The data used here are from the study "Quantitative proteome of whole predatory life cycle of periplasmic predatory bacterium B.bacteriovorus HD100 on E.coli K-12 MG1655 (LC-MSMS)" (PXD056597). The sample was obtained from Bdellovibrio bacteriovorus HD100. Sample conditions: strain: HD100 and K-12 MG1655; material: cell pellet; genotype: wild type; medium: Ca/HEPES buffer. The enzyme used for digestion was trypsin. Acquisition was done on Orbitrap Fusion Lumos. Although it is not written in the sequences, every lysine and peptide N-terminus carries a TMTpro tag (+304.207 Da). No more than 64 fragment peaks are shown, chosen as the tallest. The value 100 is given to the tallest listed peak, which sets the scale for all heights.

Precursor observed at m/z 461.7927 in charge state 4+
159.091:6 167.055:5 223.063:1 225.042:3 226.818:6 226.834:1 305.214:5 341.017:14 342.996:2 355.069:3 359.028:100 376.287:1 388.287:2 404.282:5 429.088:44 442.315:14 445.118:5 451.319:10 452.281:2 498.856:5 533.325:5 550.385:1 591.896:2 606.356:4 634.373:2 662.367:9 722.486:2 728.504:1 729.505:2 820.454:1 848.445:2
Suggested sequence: VEEWIKK - 0.99
Chemical formula: C68[13C]21H145N13[15N]6O21; Theoretical neutral mass: 1843.1389 Da; Matched intensity: 25%; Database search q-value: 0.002; Stretches of unproven order: none
What each peak is:
451.32,y1
442.32,y2++
498.86,y3++
591.90,y4++
404.28,b1
533.33,b2
662.37,b3
848.45,b4
376.29,a1
634.37,a3
820.45,a4
159.09,immonium W
305.21,tag ion